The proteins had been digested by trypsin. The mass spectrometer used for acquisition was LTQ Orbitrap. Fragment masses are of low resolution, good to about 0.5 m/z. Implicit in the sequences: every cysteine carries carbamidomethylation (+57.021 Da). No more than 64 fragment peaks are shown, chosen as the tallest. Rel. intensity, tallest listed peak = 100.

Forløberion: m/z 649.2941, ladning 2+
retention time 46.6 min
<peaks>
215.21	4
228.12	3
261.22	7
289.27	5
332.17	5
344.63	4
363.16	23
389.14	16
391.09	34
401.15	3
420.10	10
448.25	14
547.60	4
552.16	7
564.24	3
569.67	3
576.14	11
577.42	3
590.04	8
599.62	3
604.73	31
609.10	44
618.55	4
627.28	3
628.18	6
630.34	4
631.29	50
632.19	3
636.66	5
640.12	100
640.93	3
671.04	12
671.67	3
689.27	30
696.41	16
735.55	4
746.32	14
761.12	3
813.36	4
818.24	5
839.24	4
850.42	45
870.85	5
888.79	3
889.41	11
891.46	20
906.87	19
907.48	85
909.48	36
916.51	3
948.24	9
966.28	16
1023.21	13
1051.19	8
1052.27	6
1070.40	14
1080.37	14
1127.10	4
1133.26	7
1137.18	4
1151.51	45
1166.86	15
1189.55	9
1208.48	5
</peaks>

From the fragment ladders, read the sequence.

In neutral form, the 2+ precursor at m/z 649.2941 has a mass of 1296.574 Da.

From a start of water plus a proton (19.018), the y ions read from the C-terminal end:
y? 332.17: +313.15 = a gap, not read here
y? 389.14: +56.97 = G
y? 552.16: +163.02 = Y
y? 609.10: +56.94 = G
y? 696.41: +87.31 = S
y? 850.42: +154.01 = perhaps G + P (order unknown)
y? 907.48: +57.06 = G
y? 1070.40: +162.92 = Y
Taking the last y ion from MH+ leaves 227.18 = perhaps A + R, or K/Q + V, or L/I + N (order unknown)

The b series is read from the N-terminus and starts from a proton (1.007):
b? 228.12: +227.11 = perhaps A + R, or K/Q + V, or L/I + N (order unknown)
b? 391.09: +162.97 = Y
b? 448.25: +57.16 = G
b? 689.27: +241.02 = perhaps K/Q + L/I (order unknown)
b? 746.32: +57.05 = G
b? 909.48: +163.16 = Y
b? 966.28: +56.80 = G
b? 1023.21: +56.93 = G
b? 1080.37: +57.16 = G
b? 1151.51: +71.14 = A
b? 1208.48: +56.97 = G
Spacing between the final b ion and MH+ minus water: 71.09 = A

These singly charged ions give only part of the sequence: {227.11}YG{154.01}SGYGGGAGA.

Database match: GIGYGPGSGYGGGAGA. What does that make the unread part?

227.11 Da is GIG, whose residues add up to 227.127.
154.01 Da is PG, whose residues add up to 154.074.
The peptide's calculated mass is 1296.573 Da.

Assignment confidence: secure
Marked peaks: 332.17 [y5], 389.14 [y6], 552.16 [y7], 609.10 [y8], 696.41 [y9], 850.42 [y11], 907.48 [y12], 1070.40 [y13], 228.12 [b3], 391.09 [b4], 448.25 [b5], 689.27 [b8], 746.32 [b9], 909.48 [b10], 966.28 [b11], 1023.21 [b12], 1080.37 [b13], 1151.51 [b14], 1208.48 [b15], 889.41 [y12-H2O], 891.46 [b10-H2O], 948.24 [b11-H2O], 363.16 [a4], 420.10 [a5], 640.12 [precursor-H2O++]